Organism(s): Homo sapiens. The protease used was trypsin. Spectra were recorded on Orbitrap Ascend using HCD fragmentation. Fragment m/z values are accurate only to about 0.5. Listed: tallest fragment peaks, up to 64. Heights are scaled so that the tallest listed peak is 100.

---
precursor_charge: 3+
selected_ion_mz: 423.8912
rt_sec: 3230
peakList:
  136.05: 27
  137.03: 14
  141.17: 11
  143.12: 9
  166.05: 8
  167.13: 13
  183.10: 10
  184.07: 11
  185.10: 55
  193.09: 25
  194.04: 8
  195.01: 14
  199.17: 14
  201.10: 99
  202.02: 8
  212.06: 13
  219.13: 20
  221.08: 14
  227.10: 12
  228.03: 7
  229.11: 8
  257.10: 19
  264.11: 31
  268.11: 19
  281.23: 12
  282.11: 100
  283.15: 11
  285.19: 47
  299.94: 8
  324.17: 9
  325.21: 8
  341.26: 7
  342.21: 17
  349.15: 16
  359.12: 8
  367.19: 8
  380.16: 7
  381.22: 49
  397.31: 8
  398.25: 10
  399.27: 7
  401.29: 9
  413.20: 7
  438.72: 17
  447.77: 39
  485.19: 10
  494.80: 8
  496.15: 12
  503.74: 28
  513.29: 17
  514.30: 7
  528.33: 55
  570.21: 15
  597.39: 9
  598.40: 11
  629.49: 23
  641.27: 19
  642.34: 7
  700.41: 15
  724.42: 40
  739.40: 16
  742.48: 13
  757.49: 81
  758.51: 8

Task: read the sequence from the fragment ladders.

Neutral mass 1268.652 Da (precursor m/z 423.8912, 3+).

y-ion series, C-terminus onward, starting at 19.018 (water plus a proton):
y(n) 185.10: +166.08 = a stretch that the mass alone does not identify
y(n) 282.11: +97.01 = P
y(n) 381.22: +99.11 = V
y(n) 528.33: +147.11 = F
y(n) 700.41: +172.08 = a gap consistent with A + T, or D + G
y(n) 757.49: +57.08 = G
Subtract the last y ion from the whole peptide (MH+): 512.17 = a stretch that the mass alone does not identify

The b series is read from the N-terminus and starts from a proton (1.007):
b2 229.11: +228.10 = a gap consistent with D + L/I, or E + V, or M + P, or N + N
b4 513.29: +284.18 = a gap consistent with F + H, or H + M(+15.99), or K/Q + R
b5 570.21: +56.92 = G
b6 641.27: +71.06 = A

The complement of y 528.33 lies 101.07 from b 641.27: T

What the steps support is {228.10}{284.18}GATFVP{166.08}; they leave the rest open.

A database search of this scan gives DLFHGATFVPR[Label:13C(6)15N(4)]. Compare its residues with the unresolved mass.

The gap of 228.10 is DL, calculated 228.111.
The gap of 284.18 is FH, calculated 284.127.
The gap of 166.08 is R[Label:13C(6)15N(4)], calculated 166.109.
Peptide mass: 1268.654 Da (calculated).

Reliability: 99%
Marked peaks:
  185.10 y1 +R[Label:13C(6)15N(4)]
  282.11 y2 +P
  381.22 y3 +V
  528.33 y4 +F
  700.41 y6 +AT
  757.49 y7 +G
  447.77 y8(2+) +H
  229.11 b2 +DL
  513.29 b4 +FH
  257.10 b4(2+)
  570.21 b5 +G
  641.27 b6 +A
  494.80 b9(2+) +TFV
  167.13 y1-H2O
  264.11 y2-H2O
  201.10 a2
  514.30 b4 M+1
  642.34 b6 M+1
  758.51 y7 M+1